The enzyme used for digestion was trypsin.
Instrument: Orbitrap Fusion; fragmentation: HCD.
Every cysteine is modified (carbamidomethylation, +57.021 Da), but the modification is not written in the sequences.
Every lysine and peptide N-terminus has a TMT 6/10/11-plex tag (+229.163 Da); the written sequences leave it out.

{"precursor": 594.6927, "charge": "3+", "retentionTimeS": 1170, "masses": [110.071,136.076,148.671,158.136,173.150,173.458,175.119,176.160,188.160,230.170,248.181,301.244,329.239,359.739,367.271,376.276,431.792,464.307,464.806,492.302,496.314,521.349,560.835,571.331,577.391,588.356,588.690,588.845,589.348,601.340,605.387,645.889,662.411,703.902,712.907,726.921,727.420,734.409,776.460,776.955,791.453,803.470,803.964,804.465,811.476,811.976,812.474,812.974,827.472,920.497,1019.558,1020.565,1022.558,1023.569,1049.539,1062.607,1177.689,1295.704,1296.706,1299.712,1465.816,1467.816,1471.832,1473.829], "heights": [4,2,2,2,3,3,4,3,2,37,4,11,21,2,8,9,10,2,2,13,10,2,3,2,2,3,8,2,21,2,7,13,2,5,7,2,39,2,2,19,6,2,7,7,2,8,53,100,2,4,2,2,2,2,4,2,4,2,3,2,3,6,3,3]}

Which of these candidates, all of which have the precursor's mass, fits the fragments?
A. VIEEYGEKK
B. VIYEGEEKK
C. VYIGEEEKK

C

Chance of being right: 99%
Fragment matches: y1 (376.276), y2++ (367.271), y3++ (431.792), y4++ (496.314), y5++ (560.835), y6 (1177.689), y6++ (589.348), y7++ (645.889), y8++ (727.420), b1 (329.239), b2 (492.302), b3 (605.387), b4 (662.411), b5 (791.453), b6 (920.497), b7 (1049.539), b8++ (703.902), a1 (301.244), a2 (464.307), a3 (577.391), precursor-H2O+++ (588.690), immonium Y (136.076), cleaved tag (230.170)